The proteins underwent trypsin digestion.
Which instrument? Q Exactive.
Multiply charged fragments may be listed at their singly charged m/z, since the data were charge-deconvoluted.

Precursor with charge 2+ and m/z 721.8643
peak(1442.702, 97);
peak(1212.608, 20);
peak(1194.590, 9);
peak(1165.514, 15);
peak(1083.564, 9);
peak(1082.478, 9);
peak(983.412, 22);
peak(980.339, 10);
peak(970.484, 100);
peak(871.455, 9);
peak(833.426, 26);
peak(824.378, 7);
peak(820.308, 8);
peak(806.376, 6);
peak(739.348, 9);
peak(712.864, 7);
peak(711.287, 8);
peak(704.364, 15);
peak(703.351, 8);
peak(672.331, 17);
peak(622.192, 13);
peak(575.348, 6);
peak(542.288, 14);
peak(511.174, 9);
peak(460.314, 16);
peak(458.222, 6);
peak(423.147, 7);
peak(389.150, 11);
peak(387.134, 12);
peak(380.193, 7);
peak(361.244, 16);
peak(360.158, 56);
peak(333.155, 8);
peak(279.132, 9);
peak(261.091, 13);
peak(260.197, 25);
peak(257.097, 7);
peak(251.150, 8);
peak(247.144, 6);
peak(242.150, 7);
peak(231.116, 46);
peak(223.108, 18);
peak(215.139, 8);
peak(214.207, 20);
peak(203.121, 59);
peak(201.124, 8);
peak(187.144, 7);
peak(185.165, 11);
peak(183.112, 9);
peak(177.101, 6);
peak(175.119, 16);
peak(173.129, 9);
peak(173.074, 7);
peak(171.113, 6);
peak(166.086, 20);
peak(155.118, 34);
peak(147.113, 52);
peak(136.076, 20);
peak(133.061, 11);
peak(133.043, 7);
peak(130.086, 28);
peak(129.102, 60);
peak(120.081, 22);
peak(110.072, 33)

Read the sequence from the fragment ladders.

The 2+ precursor at m/z 721.8643 corresponds to a neutral mass of 1441.714 Da.

Here is the y series, read from the C-terminus and starting from water plus a proton (19.018):
y1 147.113: +128.095 = K
y2 260.197: +113.084 = L/I
y3 361.244: +101.047 = T
y4 460.314: +99.070 = V
y 833.426: +373.112 = residues left unassigned
y 970.484: +137.058 = H
y 1083.564: +113.080 = L/I
y 1212.608: +129.044 = E
Whole peptide (MH+) minus the last y ion: 230.11 = a gap that could be M + V

b ions: N-terminus first, starting mass one proton (1.007):
b2 231.116: +230.109 = a gap that could be E + T, or M + V
b3 360.158: +129.042 = E
b 739.348: +379.190 = residues left unassigned
b 983.412: +244.064 = a gap that could be D + E
b 1082.478: +99.066 = V
Beyond the last b ion, up to the whole peptide (MH+, less water): 342.23 = residues left unassigned

Given the precursor mass, the b ion at 739.348 and the y ion at 833.426 break bonds that are 129.05 apart: E

Partial sequence: <230.109>ELHE<244.064>VTLK. Leu and Ile weigh the same, so both are written L.

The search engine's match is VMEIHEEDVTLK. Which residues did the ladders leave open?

Gap 230.109 -> VM (230.109)
Gap 244.064 -> ED (244.070)
The peptide's calculated mass is 1441.712 Da.

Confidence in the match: 0.99
Peak annotations:
- H immonium, 110.072
- y1-H2O+, 129.102
- y1-NH3+, 130.086
- y1+, 147.113
- int VT-CO, 173.129
- int VT-H2O, 183.112
- int TL-CO, 187.144
- int VT, 201.124
- a2+, 203.121
- int TL, 215.139
- b2+, 231.116
- int IH, 251.150
- y2+, 260.197
- int ME, 261.091
- b3+, 360.158
- y3+, 361.244
- int EIH, 380.193
- y4+, 460.314
- y9++, 542.288
- y11++, 672.331
- prec-H2O++, 712.864
- b6+, 739.348
- y7+, 833.426
- y8+, 970.484
- b8+, 983.412
- b9+, 1082.478
- y9+, 1083.564
- b10-H2O+, 1165.514
- y10-H2O+, 1194.590
- y10+, 1212.608